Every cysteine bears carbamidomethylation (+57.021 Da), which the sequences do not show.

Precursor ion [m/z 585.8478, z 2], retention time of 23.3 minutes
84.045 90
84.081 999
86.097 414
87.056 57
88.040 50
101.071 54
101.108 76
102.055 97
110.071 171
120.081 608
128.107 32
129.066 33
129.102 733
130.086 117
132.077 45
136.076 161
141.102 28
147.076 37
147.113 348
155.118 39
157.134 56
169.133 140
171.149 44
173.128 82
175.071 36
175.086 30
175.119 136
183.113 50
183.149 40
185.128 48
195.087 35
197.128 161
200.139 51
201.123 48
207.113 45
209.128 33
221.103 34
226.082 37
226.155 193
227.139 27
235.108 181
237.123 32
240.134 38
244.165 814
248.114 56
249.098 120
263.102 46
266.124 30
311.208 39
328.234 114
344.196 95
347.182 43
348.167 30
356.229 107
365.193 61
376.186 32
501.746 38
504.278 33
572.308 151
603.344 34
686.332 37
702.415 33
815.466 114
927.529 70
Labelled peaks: 84.081 imm(K-NH3); 86.097 imm(L/I); 88.040 imm(D); 101.108 a1; 120.081 imm(F); 129.102 y1-H2O; 130.086 y1-NH3; 147.113 y1; 183.113 b2-NH3; 200.139 b2; 226.155 y2-H2O; 227.139 y2-NH3; 240.134 b3-NH3; 244.165 y2; 328.234 a4; 344.196 int(PVF); 356.229 b4; 376.186 int(FID); 504.278 b10-NH3++; 572.308 int(PVFID); 815.466 y7; 927.529 b9
Candidates, best first: {"KAGVPVFIDPK": 0.90}
Modified residues: none | Theoretical neutral mass: 1169.6808 Da | Precursor error: +0.2 ppm | Share of listed intensity explained: 67% | Cleavages seen: 4 of 10 | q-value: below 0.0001 | Protein match: Bifunctional protein HldE (hldE, B6ELZ7) | Observed mass: 1169.681 Da

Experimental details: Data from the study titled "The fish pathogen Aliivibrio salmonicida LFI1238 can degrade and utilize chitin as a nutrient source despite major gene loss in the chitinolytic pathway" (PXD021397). Species of origin: Aliivibrio salmonicida LFI1238. The study tests whether the fish pathogen Aliivibrio salmonicida LFI1238 can degrade and use chitin despite gene decay in its chitinolytic pathway. Proteomics was done on cultures grown on beta-chitin as the sole carbon source, split into supernatant, cell pellet and substrate-bound fractions, to detect the chitinase and lytic polysaccharide monooxygenases. Experimental condition: strain: LFI1238; medium: minimal medium with 1% beta-chitin as sole carbon source; time: mid-exponential phase. The protease here was trypsin. The peptide ions were fragmented by HCD; the mass spectrometer was Q Exactive.